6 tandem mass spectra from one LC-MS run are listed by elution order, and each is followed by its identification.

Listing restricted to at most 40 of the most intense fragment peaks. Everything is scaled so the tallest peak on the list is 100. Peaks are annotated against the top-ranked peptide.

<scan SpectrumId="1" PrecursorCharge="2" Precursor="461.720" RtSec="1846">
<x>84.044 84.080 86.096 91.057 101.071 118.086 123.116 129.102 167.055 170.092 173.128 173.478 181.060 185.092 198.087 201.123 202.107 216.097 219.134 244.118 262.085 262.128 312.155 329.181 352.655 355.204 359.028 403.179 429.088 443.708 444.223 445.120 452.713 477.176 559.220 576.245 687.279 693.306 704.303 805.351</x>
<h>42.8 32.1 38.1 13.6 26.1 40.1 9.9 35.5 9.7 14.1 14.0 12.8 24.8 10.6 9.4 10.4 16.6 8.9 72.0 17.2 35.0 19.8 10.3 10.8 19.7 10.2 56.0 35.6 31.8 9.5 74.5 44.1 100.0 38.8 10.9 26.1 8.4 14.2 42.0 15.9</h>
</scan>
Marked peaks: Imm-Q-NH3 = 84.04, Imm-Q = 101.07, y1 = 118.09, b2-CH4SO = 198.09, y2-H2O = 201.12, int SGA = 216.10, y2 = 219.13, b2 = 262.09, y3-H2O = 329.18, precursor-H2O(2+) = 452.71, b5 = 477.18, b6-NH3 = 559.22, b6 = 576.25, b7-NH3 = 687.28, b7 = 704.30, b8 = 805.35
Possible peptides:
1. NM[Oxidation]SGAVQTV [0.99]

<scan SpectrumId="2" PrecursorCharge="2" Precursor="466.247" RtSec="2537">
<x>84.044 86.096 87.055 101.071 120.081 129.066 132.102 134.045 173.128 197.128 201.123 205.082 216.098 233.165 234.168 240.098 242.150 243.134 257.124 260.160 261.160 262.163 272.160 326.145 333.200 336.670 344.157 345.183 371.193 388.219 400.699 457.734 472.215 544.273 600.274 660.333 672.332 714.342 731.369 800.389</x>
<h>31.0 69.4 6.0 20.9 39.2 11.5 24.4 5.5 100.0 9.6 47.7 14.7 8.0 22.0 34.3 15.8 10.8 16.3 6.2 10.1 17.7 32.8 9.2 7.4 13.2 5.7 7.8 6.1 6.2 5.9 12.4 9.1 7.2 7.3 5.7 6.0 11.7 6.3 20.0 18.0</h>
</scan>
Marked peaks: Imm-Q-NH3 = 84.04, Imm-L/I = 86.10, Imm-Q = 101.07, int AG = 129.07, y1 = 132.10, a2 = 173.13, b2 = 201.12, int SQ = 216.10, y2-H2O = 242.15, y2-NH3 = 243.13, int QQ = 257.12, y2 = 260.16, b3 = 272.16, int SQQ-H2O = 326.15, int SQQ = 344.16, y3-NH3 = 371.19, y3 = 388.22, precursor-NH3(2+) = 457.73, int SQQQ = 472.22, b6 = 544.27, y6 = 660.33, b7 = 672.33, y7-NH3 = 714.34, y7 = 731.37, b8 = 800.39
Possible peptides:
1. SLAGSQQQL [0.98]

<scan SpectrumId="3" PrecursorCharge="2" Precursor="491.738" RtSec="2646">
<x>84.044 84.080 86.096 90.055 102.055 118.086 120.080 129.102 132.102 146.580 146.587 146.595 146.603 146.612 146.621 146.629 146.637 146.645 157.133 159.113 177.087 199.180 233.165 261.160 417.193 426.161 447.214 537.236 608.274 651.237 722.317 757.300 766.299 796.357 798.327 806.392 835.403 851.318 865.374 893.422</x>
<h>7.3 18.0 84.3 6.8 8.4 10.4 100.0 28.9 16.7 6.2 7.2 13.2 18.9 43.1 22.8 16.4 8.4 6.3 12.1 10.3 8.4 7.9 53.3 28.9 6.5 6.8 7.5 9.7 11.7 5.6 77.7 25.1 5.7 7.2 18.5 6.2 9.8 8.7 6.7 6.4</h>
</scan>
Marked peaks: Imm-E-H2O = 84.04, Imm-K-NH3 = 84.08, Imm-L/I = 86.10, y1 = 90.06, Imm-E = 102.06, Imm-F = 120.08, y2 = 177.09, a2 = 233.17, b2 = 261.16, int NAKC = 417.19, b8(2+) = 447.21, y5 = 537.24, y6 = 608.27, y7 = 722.32, b7 = 806.39, y8 = 835.40, b8 = 893.42
Possible peptides:
1. FLNAKCESA [0.99]

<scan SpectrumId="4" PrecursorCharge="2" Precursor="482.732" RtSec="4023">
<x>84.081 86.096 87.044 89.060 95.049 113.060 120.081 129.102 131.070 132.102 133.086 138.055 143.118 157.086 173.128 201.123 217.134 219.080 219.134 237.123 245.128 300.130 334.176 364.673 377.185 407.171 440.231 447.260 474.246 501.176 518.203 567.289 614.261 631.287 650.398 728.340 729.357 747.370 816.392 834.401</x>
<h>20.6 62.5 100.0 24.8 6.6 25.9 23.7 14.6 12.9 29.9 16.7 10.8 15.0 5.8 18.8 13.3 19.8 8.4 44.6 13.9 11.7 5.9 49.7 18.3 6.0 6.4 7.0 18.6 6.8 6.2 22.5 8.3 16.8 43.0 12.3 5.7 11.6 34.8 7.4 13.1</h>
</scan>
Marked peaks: Imm-L/I = 86.10, Imm-F = 120.08, b2 = 219.08, y2 = 237.12, int NGQ = 300.13, y3 = 334.18, y4 = 447.26, b5-NH3 = 501.18, b5 = 518.20, b6-CH4SO = 567.29, b6-NH3 = 614.26, b6 = 631.29, b7 = 728.34, y7-NH3 = 729.36
Possible peptides:
1. AM[Oxidation]NGQLPFA [0.99]

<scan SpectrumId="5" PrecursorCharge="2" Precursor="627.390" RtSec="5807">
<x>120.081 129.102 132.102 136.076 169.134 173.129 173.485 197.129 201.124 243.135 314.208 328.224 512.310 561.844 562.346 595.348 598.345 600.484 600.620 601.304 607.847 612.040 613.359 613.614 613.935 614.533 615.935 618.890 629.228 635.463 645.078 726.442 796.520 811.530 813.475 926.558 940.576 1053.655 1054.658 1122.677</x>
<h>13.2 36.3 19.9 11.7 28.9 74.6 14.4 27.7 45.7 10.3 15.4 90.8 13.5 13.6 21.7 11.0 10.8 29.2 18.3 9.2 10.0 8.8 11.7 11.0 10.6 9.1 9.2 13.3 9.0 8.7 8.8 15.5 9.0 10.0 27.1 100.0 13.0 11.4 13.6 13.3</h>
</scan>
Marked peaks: y1 = 132.10, int PV-CO = 169.13, a2 = 173.13, int PV = 197.13, b2 = 201.12, int LE = 243.14, b3 = 314.21, y3 = 328.22, b9(2+) = 512.31, b10(2+) = 561.84, y7 = 811.53, b7 = 813.48, b8 = 926.56, y8 = 940.58, y9 = 1053.66, y9 M+1 = 1054.66, b10 = 1122.68
Possible peptides:
1. SLLEEKLLPVL [0.99]

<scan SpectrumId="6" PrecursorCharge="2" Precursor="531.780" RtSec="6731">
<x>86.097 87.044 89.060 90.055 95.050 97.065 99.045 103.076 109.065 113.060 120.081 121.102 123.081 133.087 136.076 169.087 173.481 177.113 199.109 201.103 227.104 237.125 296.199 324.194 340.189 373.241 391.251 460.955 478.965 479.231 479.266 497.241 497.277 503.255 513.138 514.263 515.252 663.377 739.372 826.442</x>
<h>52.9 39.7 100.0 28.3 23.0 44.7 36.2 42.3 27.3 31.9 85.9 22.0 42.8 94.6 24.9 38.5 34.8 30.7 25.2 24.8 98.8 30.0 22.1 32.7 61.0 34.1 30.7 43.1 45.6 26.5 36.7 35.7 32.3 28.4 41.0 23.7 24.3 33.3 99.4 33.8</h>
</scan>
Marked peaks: Imm-L/I = 86.10, y1 = 90.06, Imm-F = 120.08, Imm-Y = 136.08, y2 = 237.13, a3 = 296.20, b3 = 324.19, int PEI = 340.19, int PEIY = 503.26, b6 = 663.38, y6 = 739.37, b7 = 826.44
Possible peptides:
1. [Gln->pyro-Glu]-QLVPEIYFA [0.95]

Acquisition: organism=Homo sapiens. Conditions of this sample: run type: fraction series; strain: SK-N-MC expressing HLA-A*02:01; material: cells; health: Ewing sarcoma; treatment: interferon gamma; dose: 100 IU/mL; time: 24 h; extract: HLA class I peptides (bb7.2 immunoprecipitation); fraction: 1. The analysis was done without digesting the sample with a protease. Instrument = Orbitrap Fusion; fragmentation = HCD.